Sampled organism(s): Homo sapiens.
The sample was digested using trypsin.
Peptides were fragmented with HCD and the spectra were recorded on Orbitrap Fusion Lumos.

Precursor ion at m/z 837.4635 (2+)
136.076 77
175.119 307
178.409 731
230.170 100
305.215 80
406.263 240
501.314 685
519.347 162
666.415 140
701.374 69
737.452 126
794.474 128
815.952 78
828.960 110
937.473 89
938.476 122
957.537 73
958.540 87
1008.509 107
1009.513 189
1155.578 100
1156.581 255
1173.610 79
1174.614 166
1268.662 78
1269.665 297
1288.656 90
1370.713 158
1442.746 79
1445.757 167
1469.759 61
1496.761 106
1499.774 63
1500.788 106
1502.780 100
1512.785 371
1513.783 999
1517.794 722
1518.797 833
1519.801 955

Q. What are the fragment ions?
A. 175.12 y1 +R, 501.31 y4 +NLV, 937.47 y8, 1008.51 y9 +A, 1155.58 y10 +F, 1268.66 y11 +L, 406.26 b1 +[+304.2071]-T, 519.35 b2 +L, 666.42 b3 +F, 737.45 b4 +A, 794.47 b5 +G, 957.54 b6 +Y, 1173.61 b8 +TD, 136.08 imm Y, 305.22 tag ion, 958.54 b6 M+1

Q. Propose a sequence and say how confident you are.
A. {"[+304.2071]-TLFAGYTDNLVR": "99%"}